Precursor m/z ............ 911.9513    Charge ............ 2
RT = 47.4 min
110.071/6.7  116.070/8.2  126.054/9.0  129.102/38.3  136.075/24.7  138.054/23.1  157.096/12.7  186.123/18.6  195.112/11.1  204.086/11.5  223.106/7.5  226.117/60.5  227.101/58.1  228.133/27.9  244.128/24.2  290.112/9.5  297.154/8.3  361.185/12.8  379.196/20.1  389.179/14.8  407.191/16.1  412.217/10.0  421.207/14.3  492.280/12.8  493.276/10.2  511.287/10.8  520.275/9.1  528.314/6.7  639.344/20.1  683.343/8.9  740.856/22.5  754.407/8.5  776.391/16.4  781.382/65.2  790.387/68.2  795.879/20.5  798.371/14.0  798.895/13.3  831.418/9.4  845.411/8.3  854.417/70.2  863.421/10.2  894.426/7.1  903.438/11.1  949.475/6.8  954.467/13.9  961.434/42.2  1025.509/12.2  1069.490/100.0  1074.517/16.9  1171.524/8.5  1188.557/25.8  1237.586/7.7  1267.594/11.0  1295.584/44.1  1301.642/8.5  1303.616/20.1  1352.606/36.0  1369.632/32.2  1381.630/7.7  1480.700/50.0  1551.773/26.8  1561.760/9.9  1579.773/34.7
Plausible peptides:
* VGSYIYDRDPEGKVQP (confidence 99%)
Mods: none; Formula: C81H123N21O27; Calculated mass: 1821.8897 Da; Error: -0.9 ppm; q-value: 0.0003; Species: Homo sapiens; Order taken from the database: V1-G2, P10-E11
Peak identities:
116.070	y1 +P
528.314	y5
754.407	y7 +PE
1303.616	y11
157.096	b2 +VG
244.128	b3 +S
407.191	b4 +Y
520.275	b5 +I
683.343	b6 +Y
798.371	b7 +D
954.467	b8 +R
1069.490	b9 +D
1295.584	b11 +PE
1352.606	b12 +G
1480.700	b13 +K
740.856	b13++
1579.773	b14 +V
790.387	b14++
854.417	b15++ +Q
227.101	y2-NH3
511.287	y5-NH3
639.344	y6-H2O
226.117	b3-H2O
389.179	b4-H2O
1561.760	b14-H2O
781.382	b14-H2O++
845.411	b15-H2O++
129.102	a2
379.196	a4
492.280	a5
1267.594	a11
1551.773	a14
903.438	p-NH3++
186.123	internal GK
228.133	internal VQ
412.217	internal PEGK
421.207	internal GSYI
136.075	Y immonium

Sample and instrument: The origin of the sample is Homo sapiens. Conditions of this sample: material: tumor tissue; clinical group: clear cell renal cell carcinoma; extract: HLA class II peptides (Tü39 and L243 immunoprecipitation). Digestion enzyme: none used. MS/MS on LTQ Orbitrap, fragmentation by HCD.